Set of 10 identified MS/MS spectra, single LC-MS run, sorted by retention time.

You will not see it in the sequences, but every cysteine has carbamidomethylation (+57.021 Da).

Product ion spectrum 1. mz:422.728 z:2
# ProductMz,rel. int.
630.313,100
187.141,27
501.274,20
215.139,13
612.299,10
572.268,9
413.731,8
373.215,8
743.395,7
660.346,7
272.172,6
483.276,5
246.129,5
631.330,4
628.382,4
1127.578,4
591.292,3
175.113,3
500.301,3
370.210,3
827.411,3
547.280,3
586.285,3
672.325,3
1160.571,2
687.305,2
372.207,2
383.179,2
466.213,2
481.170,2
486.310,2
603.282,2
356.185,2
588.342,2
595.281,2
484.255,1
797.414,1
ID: TLEQTPR (99%)
Elemental formula: C35H61N11O13 | Calculated monoisotopic mass: 843.4450 Da | Source protein: Ectonucleoside triphosphate diphosphohydrolase 5 (Entpd5, Q9WUZ9) | Taxon: Mus musculus
Matched peaks:
- 630.313: y5
- 187.141: a2
- 501.274: y4
- 215.139: b2
- 612.299: y5-H2O
- 413.731: prec-H2O²⁺
- 373.215: y3
- 743.395: y6
- 272.172: y2
- 483.276: y4-H2O
- 372.207: y6²⁺
- 356.185: y3-NH3
- 484.255: y4-NH3

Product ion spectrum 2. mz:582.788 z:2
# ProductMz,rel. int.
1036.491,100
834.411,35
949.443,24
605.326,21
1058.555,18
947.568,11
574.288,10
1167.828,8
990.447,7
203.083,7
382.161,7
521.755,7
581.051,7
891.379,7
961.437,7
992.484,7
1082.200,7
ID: KSDGGDMTVVR (99%)
Elemental formula: C46H81N15O18S | Calculated monoisotopic mass: 1163.5605 Da | Source protein: Low-density lipoprotein receptor-related protein 2 (Lrp2, A2ARV4) | Taxon: Mus musculus
Matched peaks:
- 1036.491: y10
- 834.411: y8
- 949.443: y9
- 990.447: b10
- 891.379: b9

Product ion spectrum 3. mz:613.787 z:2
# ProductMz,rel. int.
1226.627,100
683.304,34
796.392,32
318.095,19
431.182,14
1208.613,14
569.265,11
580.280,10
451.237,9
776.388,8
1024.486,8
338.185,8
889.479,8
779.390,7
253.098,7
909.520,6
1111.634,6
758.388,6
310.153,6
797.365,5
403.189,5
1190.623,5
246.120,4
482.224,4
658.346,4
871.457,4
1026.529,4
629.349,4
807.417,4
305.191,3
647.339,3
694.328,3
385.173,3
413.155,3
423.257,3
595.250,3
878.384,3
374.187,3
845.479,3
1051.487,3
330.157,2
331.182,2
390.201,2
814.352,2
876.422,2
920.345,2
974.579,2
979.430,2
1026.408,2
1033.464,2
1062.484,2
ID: SDDIINSSGYR (99%)
Elemental formula: C50H79N15O21 | Calculated monoisotopic mass: 1225.5575 Da | Source protein: Acyl-coenzyme A synthetase ACSM2, mitochondrial (Acsm2, Q8K0L3) | Taxon: Mus musculus
Matched peaks:
- 683.304: y6
- 796.392: y7
- 318.095: b3
- 431.182: b4
- 569.265: y5
- 1024.486: y9
- 338.185: y2
- 814.352: b8-H2O

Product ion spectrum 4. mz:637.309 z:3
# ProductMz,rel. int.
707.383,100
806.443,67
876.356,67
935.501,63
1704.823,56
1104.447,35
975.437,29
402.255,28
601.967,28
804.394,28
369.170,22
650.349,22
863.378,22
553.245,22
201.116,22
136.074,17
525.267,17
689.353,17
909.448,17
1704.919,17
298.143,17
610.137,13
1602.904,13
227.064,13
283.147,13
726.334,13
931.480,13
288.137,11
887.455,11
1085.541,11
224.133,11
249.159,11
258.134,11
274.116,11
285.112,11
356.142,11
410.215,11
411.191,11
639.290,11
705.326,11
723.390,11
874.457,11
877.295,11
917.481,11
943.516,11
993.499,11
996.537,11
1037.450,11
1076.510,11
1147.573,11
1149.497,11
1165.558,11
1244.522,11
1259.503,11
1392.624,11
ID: EREQMSDVEVGTFVQR (90%)
Elemental formula: C79H128N24O29S | Calculated monoisotopic mass: 1908.9000 Da | Source protein: Enoyl-CoA hydratase domain-containing protein 2, mitochondrial (Echdc2, Q3TLP5) | Taxon: Mus musculus
Matched peaks:
- 707.383: y6
- 806.443: y7
- 876.356: b7
- 935.501: y8
- 1104.447: b9
- 975.437: b8
- 917.481: y8-H2O

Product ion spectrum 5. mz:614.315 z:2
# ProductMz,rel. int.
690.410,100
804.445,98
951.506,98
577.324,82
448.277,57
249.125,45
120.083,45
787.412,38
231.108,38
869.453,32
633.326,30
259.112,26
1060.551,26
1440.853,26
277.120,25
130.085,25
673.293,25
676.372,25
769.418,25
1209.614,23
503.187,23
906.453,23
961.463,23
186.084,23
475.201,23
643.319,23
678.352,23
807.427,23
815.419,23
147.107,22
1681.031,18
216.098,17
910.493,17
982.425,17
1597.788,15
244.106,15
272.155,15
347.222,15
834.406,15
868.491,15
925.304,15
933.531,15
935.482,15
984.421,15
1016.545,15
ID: EFFNLETSIK (99%)
Elemental formula: C57H86N12O18 | Calculated monoisotopic mass: 1226.6183 Da | Source protein: 3 beta-hydroxysteroid dehydrogenase/Delta 5-->4-isomerase type 2 (Hsd3b2, P26149) | Taxon: Mus musculus
Matched peaks:
- 690.410: y6
- 804.445: y7
- 951.506: y8
- 577.324: y5
- 448.277: y4
- 249.125: a2
- 120.083: imm(F)
- 787.412: y7-NH3
- 259.112: b2-H2O
- 277.120: b2
- 130.085: y1-NH3
- 347.222: y3

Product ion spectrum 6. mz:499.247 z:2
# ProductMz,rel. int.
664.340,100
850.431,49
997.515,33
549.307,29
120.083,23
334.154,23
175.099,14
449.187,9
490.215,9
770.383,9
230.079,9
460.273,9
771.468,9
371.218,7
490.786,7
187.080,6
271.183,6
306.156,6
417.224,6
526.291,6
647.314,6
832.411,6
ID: FWDNFLR (95%)
Elemental formula: C49H64N12O11 | Calculated monoisotopic mass: 996.4818 Da | Source protein: NADH dehydrogenase [ubiquinone] 1 beta subcomplex subunit 6 (Ndufb6, Q3UIU2) | Taxon: Mus musculus
Matched peaks:
- 664.340: y5
- 850.431: y6
- 549.307: y4
- 120.083: imm(F)
- 334.154: b2
- 449.187: b3
- 306.156: a2
- 647.314: y5-NH3
- 832.411: y6-H2O

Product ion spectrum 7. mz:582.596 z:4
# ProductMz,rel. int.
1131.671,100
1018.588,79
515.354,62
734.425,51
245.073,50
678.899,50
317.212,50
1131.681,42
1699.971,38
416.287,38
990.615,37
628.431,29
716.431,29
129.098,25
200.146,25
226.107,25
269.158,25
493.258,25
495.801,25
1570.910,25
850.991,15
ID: ILVTHGIHFLPQVDEIVVLGK (90%)
Elemental formula: C110H179N27O28 | Calculated monoisotopic mass: 2326.3413 Da
Matched peaks:
- 1131.671: b10
- 1018.588: b9
- 515.354: y5
- 678.899: b12²⁺
- 416.287: y4
- 628.431: y6

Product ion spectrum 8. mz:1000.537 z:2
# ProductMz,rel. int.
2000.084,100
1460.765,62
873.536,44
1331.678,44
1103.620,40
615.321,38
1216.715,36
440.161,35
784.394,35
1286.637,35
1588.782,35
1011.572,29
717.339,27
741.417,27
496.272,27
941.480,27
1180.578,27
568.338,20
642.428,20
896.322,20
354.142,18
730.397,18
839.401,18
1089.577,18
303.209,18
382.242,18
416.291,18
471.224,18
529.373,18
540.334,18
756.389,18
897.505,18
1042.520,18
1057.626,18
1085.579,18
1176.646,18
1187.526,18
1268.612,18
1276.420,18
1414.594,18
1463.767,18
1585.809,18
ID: AGGILQEDITEACLILGVK (90%)
Elemental formula: C87H150N22O29S | Calculated monoisotopic mass: 1999.0660 Da | Source protein: Alpha-aminoadipic semialdehyde synthase, mitochondrial (Aass, Q99K67) | Taxon: Mus musculus
Matched peaks:
- 2000.084: prec
- 1460.765: y13
- 873.536: y8
- 1103.620: y10
- 1216.715: y11
- 784.394: b8
- 1180.578: b12-H2O
- 303.209: y3
- 416.291: y4
- 529.373: y5

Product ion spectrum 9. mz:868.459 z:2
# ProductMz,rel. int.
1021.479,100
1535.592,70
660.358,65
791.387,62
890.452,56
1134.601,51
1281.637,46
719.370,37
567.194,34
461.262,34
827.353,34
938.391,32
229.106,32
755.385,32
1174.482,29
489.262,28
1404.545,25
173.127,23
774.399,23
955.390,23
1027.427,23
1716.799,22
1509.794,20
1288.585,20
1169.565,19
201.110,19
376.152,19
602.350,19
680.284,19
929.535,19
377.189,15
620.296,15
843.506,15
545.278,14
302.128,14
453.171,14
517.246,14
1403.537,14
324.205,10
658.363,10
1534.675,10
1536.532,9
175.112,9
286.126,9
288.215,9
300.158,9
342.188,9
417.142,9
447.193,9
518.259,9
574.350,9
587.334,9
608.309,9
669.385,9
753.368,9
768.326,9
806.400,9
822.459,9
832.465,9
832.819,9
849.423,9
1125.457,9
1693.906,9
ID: LLPMFLMVMPGMISR (90%)
Elemental formula: C79H134N18O17S4 | Calculated monoisotopic mass: 1734.9057 Da
Matched peaks:
- 660.358: y6
- 791.387: y7
- 890.452: y8
- 1134.601: y10
- 1281.637: y11
- 719.370: int(PMFLMV)
- 755.385: y13²⁺
- 620.296: int(PMFLM)
- 545.278: y5-H2O
- 342.188: int(LPM)

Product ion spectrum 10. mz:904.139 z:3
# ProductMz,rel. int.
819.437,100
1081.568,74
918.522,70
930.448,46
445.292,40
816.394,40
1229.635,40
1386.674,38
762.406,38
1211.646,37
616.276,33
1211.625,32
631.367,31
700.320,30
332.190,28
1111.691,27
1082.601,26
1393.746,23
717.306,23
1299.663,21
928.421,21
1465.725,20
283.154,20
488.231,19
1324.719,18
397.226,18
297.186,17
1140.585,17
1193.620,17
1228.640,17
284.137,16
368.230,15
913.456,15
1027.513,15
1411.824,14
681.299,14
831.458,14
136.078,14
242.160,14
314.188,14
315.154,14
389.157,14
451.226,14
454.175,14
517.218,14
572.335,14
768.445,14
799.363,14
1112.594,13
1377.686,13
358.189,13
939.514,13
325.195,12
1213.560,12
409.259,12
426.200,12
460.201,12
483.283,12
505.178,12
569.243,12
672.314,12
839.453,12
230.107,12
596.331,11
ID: VLCDQTVGGPIALSAFYVGMSVLQGK (99%)
Elemental formula: C121H196N30O36S2 | Calculated monoisotopic mass: 2709.3870 Da | Source protein: Mpv17-like protein (Mpv17l, Q99MS3) | Taxon: Mus musculus
Matched peaks:
- 819.437: y8
- 1081.568: y10
- 918.522: y9
- 930.448: b9
- 816.394: b7
- 762.406: y7
- 616.276: b5
- 1211.625: b12
- 631.367: y6
- 332.190: y3
- 1299.663: y12
- 1465.725: b15-NH3
- 1324.719: b13
- 1140.585: b11
- 1193.620: b12-H2O
- 1228.640: y11
- 136.078: imm(Y)
- 799.363: b7-NH3
- 939.514: y19-NH3²⁺

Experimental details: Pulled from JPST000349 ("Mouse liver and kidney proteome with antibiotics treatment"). Source organism: Mus musculus. The study asks how dysbiosis (altered gut flora, for example after antibiotic treatment) changes protein levels in mouse liver and kidney, focusing on drug-metabolizing enzymes and transporters relevant to pharmacokinetics. Liver and kidney membrane fractions (crude and plasma membrane), digested and analysed on a TripleTOF 5600 in information-dependent acquisition mode. Proteins were cut into peptides with trypsin. The mass spectrometer was TripleTOF 5600.